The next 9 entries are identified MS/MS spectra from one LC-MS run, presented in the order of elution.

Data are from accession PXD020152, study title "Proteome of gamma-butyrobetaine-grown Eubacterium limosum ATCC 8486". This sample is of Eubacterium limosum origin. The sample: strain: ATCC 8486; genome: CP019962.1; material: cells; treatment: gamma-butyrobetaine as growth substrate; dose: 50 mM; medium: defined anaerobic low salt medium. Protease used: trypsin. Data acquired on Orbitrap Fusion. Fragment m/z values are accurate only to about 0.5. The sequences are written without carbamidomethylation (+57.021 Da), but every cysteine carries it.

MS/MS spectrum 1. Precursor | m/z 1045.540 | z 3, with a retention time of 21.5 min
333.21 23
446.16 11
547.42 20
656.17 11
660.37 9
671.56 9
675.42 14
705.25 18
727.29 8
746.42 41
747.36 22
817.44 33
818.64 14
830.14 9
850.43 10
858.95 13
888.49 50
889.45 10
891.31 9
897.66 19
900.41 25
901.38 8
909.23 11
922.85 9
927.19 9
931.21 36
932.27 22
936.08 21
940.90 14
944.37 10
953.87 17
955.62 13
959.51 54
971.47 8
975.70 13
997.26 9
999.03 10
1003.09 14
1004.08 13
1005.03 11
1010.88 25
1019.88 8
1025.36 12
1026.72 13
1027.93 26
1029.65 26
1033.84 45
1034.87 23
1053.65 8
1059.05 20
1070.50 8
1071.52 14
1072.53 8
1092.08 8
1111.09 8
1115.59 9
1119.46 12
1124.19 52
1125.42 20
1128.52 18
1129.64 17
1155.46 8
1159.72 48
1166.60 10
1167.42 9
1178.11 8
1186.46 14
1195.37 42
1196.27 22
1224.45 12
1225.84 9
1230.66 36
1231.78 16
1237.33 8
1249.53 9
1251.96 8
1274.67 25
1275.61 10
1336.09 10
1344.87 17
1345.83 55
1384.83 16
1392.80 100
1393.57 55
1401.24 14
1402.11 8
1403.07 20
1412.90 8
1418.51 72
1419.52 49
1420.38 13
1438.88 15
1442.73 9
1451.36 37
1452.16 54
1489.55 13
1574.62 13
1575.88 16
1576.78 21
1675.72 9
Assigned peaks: y3 (333.21); y4 or b8^2 (446.16); y5 (547.42); y6 (675.42); b7-17 (727.29); y7 (746.42); y7 isotope (747.36); y8 (817.44); y8 isotope (818.64); y18^2 (858.95); y9 (888.49); y9 isotope (889.45); b18^2 (931.21); y10 (959.51); b10 (1119.46); b22^2 (1124.19); b23^2 (1159.72); b24^2 (1195.37); b25^2 (1230.66); y13 (1274.67); y13 isotope (1275.61); b27-18^2 (1336.09); y14 (1345.83); b28-18^2 (1392.80); b29^2 (1451.36); b16 (1675.72)
Best candidate: QIAPNYGFEVEAVGVTNASEVAAAAQTLVSK [0.99]
Theoretical neutral mass: 3133.5932 Da
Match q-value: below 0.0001

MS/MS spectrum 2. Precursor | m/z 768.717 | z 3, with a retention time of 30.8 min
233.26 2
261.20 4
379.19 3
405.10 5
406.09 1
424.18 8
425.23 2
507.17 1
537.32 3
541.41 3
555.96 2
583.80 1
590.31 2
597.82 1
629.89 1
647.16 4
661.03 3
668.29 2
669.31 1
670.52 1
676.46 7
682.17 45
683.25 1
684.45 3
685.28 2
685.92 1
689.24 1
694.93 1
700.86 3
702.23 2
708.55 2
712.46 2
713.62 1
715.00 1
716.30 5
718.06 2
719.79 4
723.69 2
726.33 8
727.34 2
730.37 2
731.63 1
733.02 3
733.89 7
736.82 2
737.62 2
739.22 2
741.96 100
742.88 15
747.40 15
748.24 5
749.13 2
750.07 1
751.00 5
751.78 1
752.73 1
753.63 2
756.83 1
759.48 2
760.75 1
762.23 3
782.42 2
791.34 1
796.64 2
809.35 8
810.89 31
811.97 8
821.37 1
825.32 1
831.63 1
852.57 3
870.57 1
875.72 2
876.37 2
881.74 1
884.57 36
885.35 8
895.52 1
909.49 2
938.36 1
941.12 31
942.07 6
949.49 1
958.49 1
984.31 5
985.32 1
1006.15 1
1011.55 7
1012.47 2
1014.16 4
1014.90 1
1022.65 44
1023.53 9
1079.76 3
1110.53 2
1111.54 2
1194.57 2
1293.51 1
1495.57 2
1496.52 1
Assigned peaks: a2 (233.26); b2 (261.20); b3 (424.18); b3 isotope (425.23); b4 (537.32); y12^2 (661.03); y18^3 or b12-18^2 (682.17); b5 (684.45); b5 isotope (685.28); y6 (712.46); y6 isotope (713.62); y13^2 (718.06); y19^3 (719.79); y14^2 (782.42); y7 (809.35); y15^2 (810.89); y16^2 (884.57); y17^2 (941.12); b8 (984.31); b8 isotope (985.32); y9 (1011.55); y9 isotope (1012.47); y18^2 (1022.65); y10 (1110.53); y10 isotope (1111.54); b10 (1194.57); b13 (1495.57); b13 isotope (1496.52)
Best candidate: FLYIM[Oxidation]GENPLVSDPNTNHVK [0.99]
Theoretical neutral mass: 2303.1256 Da
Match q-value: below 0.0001

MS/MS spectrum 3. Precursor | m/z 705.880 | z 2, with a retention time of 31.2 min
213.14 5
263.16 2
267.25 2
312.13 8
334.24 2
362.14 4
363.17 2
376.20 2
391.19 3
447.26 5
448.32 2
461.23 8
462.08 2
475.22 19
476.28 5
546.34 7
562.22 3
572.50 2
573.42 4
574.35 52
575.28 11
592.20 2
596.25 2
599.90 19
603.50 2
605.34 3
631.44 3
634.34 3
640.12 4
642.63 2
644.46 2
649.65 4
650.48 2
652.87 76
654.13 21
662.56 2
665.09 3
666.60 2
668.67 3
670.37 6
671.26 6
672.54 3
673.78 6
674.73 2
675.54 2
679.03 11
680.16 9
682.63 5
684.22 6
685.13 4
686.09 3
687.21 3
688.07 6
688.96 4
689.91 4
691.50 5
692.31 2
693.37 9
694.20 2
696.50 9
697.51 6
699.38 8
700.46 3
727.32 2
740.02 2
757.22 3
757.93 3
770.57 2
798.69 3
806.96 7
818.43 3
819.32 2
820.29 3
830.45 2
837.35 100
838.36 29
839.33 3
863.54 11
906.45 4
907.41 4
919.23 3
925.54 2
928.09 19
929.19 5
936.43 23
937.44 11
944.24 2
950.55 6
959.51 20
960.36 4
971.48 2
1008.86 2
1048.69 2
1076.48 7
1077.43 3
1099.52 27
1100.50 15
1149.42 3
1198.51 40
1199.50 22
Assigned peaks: b2 (213.14); b3 (312.13); a4 (447.26); b4 (475.22); b4 isotope (476.28); a5 (546.34); b5 (574.35); b5 isotope (575.28); y10^2 (599.90); b7 (770.57); y7-17 (820.29); y7 (837.35); y7 isotope (838.36); y8 (936.43); y8 isotope (937.44); y9 (1099.52); y9 isotope (1100.50); y10 (1198.51); y10 isotope (1199.50)
Best candidate: IVVYVPVDYTDK [0.99]
Theoretical neutral mass: 1409.7442 Da
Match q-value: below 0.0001

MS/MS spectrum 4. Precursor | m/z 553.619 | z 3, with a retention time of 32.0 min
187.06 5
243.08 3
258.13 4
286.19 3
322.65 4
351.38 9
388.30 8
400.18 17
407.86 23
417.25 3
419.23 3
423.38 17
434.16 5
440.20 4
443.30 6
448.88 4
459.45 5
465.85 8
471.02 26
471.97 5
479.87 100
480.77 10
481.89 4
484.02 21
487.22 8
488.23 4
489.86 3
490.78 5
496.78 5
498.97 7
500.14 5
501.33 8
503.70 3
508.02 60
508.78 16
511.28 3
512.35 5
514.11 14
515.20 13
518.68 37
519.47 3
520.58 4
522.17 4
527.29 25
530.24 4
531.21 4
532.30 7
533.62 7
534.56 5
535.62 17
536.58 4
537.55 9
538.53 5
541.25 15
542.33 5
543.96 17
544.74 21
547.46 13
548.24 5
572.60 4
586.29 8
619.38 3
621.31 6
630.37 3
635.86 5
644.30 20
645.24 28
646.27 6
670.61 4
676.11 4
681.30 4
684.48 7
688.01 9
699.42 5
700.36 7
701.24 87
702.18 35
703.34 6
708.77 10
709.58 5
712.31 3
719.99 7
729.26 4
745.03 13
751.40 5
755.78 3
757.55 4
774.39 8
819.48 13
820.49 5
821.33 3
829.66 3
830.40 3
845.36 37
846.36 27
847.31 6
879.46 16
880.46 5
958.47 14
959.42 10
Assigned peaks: y6^2 (351.38); y3 (400.18); y7^2 (407.86); b4 (419.23); b8^2 (423.38); b9^2 (479.87); y9^2 or b10^2 (508.02); b5-18 (514.11); y4 (515.20); b5 (532.30); y5 (644.30); b6 (645.24); b6 isotope (646.27); y6 (701.24); y6 isotope (702.18); y13^2 (745.03); b7 (774.39); b8 (845.36); b9 (958.47); b9 isotope (959.42)
Best candidate: AVTM[Oxidation]LIEAIGEDPQR [0.99]
Theoretical neutral mass: 1657.8345 Da
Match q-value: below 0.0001
Organism: Eubacterium limosum

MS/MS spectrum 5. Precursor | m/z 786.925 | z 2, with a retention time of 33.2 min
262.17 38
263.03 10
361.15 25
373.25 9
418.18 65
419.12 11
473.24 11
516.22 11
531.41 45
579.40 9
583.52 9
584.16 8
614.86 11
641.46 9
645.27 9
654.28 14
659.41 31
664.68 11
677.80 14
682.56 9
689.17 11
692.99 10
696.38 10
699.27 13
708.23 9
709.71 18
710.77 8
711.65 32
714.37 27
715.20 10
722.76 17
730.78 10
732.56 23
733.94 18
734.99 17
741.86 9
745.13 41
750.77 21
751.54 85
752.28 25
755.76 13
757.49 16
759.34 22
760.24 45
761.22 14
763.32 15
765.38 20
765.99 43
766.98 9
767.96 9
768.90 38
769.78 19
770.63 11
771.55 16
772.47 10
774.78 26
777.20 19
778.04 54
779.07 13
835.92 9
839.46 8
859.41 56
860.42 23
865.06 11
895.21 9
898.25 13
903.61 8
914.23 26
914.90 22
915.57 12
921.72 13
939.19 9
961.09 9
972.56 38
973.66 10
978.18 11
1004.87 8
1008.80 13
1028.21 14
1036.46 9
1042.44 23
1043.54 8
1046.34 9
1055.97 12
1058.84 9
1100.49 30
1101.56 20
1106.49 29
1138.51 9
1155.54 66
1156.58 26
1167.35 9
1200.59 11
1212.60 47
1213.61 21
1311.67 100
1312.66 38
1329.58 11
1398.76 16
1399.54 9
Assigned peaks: y2 (262.17); y3 (361.15); y4 (418.18); y4 isotope (419.12); b4 (473.24); y5 (531.41); b5-17 (584.16); y6 (659.41); b6-18 (696.38); b6 (714.37); b6 isotope (715.20); p-18^2 (778.04); y8 (859.41); y8 isotope (860.42); y9 (972.56); y9 isotope (973.66); b9 (1042.44); b9 isotope (1043.54); y10 (1100.49); y10 isotope (1101.56); b10-17 (1138.51); b10 (1155.54); b10 isotope (1156.58); b11 (1212.60); b11 isotope (1213.61); b12 (1311.67); b12 isotope (1312.66); b13 (1398.76)
Best candidate: LMEVQLAEQLGVSR [0.99]
Theoretical neutral mass: 1571.8341 Da
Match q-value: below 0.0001

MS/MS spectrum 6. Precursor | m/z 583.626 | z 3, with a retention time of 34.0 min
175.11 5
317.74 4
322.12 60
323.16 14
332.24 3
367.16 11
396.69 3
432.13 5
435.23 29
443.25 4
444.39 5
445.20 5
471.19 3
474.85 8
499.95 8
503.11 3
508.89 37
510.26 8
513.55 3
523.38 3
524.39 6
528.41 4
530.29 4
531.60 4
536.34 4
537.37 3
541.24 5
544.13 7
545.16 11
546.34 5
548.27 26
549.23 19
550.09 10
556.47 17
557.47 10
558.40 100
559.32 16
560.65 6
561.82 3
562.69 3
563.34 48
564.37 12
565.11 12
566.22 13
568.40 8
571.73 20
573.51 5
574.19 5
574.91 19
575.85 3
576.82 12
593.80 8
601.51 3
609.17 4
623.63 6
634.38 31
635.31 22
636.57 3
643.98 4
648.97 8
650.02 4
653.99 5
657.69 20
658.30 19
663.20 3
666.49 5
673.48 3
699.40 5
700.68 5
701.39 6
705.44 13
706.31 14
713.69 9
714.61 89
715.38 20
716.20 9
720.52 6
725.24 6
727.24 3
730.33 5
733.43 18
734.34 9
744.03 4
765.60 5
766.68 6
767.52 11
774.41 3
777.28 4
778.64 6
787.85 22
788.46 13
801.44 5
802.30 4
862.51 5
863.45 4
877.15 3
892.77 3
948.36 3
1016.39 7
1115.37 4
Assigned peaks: y1 (175.11); y2 (322.12); y6^2 (367.16); y3 (435.23); b9^2 (508.89); b5 (510.26); b10^2 (558.40); y4 (563.34); y4 isotope (564.37); b11^2 (593.80); y5 (634.38); b12-18^2 (648.97); b12^2 (657.69); b13-18^2 (705.44); b7-18 (706.31); b13^2 (714.61); y12^2 (720.52); y6 (733.43); y6 isotope (734.34); b14^2 (787.85); y7 (862.51); b9 (1016.39)
Best candidate: GDHEAITYEVAQIFR [0.99]
Theoretical neutral mass: 1747.8529 Da
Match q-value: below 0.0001

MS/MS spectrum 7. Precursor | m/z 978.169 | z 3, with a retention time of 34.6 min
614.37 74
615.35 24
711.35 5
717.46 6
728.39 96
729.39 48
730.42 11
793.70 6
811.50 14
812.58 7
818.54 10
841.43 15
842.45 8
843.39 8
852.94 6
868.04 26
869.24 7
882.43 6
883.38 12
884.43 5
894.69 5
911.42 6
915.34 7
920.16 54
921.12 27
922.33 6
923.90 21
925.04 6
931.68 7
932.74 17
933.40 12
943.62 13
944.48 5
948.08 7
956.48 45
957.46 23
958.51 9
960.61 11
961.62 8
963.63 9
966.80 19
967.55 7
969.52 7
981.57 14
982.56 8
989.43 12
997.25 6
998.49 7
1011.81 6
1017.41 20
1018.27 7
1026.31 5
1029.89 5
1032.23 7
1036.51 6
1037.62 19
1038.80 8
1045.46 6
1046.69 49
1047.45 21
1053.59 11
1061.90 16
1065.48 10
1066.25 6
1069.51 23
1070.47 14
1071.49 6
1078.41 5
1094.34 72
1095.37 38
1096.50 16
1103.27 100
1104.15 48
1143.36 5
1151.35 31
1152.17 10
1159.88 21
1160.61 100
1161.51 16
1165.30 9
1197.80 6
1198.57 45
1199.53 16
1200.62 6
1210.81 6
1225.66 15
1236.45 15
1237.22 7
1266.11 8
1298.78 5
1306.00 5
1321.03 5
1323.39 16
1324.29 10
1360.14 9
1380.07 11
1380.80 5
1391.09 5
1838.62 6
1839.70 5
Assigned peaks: y5 (614.37); y5 isotope (615.35); y6-17 (711.35); y6 (728.39); y6 isotope (729.39); b8 (811.50); b8 isotope (812.58); b16^2 (818.54); y7 (841.43); y7 isotope (842.45); b17^2 (868.04); b9 (882.43); y16^2 (920.16); b18^2 (932.74); y8 (956.48); y8 isotope (957.46); b10 (981.57); b10 isotope (982.56); b19^2 (989.43); b20-18^2 (1037.62); b20^2 (1046.69); y19^2 (1061.90); y9 (1069.51); y9 isotope (1070.47); b21-18^2 (1094.34); b21^2 (1103.27); b22-18^2 (1151.35); b22^2 (1159.88); y10 (1198.57); y10 isotope (1199.53); b24^2 (1266.11); b25^2 (1323.39); b26^2 (1380.07)
Best candidate: IHTSTATVAVLPEAEDVEIDINPNDLR [0.99]
Theoretical neutral mass: 2931.4825 Da
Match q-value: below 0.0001
Organism: Eubacterium limosum

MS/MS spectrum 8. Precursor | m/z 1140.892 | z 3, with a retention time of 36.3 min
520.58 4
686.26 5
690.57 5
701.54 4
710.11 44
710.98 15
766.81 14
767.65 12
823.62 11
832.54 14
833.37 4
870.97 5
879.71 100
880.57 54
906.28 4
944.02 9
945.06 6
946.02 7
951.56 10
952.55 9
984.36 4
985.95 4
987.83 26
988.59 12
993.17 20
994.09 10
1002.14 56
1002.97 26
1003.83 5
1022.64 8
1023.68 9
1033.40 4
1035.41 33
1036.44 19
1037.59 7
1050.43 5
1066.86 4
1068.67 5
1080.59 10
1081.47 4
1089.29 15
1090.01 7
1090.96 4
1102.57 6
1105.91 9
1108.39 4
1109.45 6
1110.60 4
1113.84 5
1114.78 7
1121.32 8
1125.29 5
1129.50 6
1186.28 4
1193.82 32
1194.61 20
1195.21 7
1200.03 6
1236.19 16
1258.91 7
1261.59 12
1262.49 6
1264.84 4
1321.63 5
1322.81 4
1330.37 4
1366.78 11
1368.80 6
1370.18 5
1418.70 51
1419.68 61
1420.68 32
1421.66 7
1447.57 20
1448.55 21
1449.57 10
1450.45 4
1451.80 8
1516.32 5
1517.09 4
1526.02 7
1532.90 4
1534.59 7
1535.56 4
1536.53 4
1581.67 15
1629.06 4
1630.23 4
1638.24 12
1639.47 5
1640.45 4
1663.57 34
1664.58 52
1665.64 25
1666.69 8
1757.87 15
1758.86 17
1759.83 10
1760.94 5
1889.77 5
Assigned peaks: b6 (686.26); y14^2 (710.11); b15^2 (832.54); y17^2 (879.71); b8 (906.28); y18^2 (944.02); y9 (951.56); y19^2 (987.83); b18^2 (1002.14); y10 (1022.64); b9 (1035.41); b9 isotope (1036.44); b19^2 (1050.43); y21^2 (1080.59); y23^2 (1193.82); b22^2 (1200.03); b11 (1261.59); b11 isotope (1262.49); y13 (1321.63); y13 isotope (1322.81); y14 (1418.70); b13 (1447.57); b13 isotope (1448.55); b14 (1534.59); b14 isotope (1535.56); b30^2 (1581.67); b31^2 (1638.24); b15 (1663.57); y17 (1757.87); y17 isotope (1758.86); b17 (1889.77)
Best candidate: VEDRGEGYEPESVSEPELPGNQAGGFGLFIIK [0.99]
Theoretical neutral mass: 3419.6521 Da
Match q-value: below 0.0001
Organism: Eubacterium limosum

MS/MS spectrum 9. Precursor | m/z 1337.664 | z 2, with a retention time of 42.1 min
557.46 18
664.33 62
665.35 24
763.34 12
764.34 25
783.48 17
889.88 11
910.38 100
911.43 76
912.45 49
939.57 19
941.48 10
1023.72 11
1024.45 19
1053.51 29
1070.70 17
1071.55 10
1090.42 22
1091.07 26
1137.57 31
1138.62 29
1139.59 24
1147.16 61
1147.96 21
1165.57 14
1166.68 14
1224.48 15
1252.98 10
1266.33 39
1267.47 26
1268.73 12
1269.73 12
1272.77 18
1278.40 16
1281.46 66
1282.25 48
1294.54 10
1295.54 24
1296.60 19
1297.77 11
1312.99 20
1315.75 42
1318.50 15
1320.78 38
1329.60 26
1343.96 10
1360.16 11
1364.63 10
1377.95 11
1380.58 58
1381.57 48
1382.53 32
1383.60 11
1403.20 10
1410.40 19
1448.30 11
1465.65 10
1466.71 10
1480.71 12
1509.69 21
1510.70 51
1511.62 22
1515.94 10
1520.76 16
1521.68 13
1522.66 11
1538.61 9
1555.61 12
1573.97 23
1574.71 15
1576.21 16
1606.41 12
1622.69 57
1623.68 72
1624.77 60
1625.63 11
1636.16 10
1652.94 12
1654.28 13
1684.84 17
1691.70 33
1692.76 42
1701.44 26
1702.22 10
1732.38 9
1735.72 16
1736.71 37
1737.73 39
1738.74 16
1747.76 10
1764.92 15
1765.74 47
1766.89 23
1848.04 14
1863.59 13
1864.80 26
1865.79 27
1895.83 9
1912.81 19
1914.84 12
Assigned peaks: b7 or y5 (664.33); y6 (763.34); a8 (783.48); y7 (910.38); b9 (939.57); y9 (1137.57); b11 (1165.57); y22^2 (1281.46); y11 (1380.58); y11 isotope (1381.57); y12 (1509.69); b14-17 (1520.76); b14-17 isotope (1521.68); y13 (1622.69); y13 isotope (1623.68); y14 (1735.72); b16 (1764.92)
Best candidate: IPGDLPAFQILENENIFVMDQDR [0.99]
Theoretical neutral mass: 2673.3109 Da
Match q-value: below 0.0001